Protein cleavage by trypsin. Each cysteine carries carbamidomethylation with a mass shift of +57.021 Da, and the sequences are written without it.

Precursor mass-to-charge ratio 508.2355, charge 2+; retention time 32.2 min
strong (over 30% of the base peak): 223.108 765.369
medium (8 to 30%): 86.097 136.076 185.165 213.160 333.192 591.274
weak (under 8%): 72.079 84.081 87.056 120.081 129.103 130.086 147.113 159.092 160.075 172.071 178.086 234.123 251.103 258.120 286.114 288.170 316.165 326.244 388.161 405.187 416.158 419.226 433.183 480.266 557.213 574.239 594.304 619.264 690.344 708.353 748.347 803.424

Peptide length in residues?
Length: 8 residues.

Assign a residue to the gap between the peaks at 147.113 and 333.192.
The residue mass of tryptophan (W) is 186.079, which matches the gap of 186.079.

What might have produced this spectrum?
1. SYGNNFWK: 99%

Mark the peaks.
147.113,y1
333.192,y2
594.304,y4
708.353,y5
765.369,y6
251.103,b2
129.103,y1-18
130.086,y1-17
316.165,y2-17
748.347,y6-17
223.108,a2
172.071,int GN
286.114,int GNN
433.183,int GNNF
84.081,K-17 immonium
87.056,N immonium
120.081,F immonium
136.076,Y immonium
159.092,W immonium